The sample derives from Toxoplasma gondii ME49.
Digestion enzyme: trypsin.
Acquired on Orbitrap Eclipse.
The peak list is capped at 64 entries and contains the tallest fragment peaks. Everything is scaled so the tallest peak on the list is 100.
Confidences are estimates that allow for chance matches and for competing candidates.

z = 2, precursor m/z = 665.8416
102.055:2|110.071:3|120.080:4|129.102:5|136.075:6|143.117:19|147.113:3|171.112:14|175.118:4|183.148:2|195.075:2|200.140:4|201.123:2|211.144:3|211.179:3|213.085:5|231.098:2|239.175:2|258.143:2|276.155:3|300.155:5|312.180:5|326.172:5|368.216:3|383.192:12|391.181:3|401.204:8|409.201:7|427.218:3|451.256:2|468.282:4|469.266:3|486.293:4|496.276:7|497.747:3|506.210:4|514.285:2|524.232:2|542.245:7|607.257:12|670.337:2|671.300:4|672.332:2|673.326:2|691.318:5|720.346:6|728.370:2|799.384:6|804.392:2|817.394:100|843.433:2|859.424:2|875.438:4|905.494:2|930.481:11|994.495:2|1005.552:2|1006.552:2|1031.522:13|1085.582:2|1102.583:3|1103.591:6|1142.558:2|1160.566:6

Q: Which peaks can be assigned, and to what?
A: y(7) at 817.39; a(2) at 143.12; b(2) at 171.11; y(9) at 1031.52; y(5) at 607.26; b(4)-H2O at 383.19; y(8) at 930.48; b(4) at 401.20; int PLTDD at 542.25; y(7)++ at 409.20; b(5)-H2O at 496.28; y(7)-H2O at 799.38; y(10) at 1160.57; y(6) at 720.35; int ET-H2O at 213.09; b(3) at 300.16; y(1)-H2O at 129.10; a(5) at 486.29; y(4) at 506.21; int LP at 211.14; int PLTD at 427.22; y(3) at 391.18; y(1) at 147.11; y(2) at 276.16; imm. E at 102.06; int LP-CO at 183.15; b(5) at 514.29; int ET at 231.10; y(2)-H2O at 258.14; y(10)-H2O at 1142.56

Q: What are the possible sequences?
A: GLETLPLTDDEK [0.99]

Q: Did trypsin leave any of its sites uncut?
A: Missed sites: 0.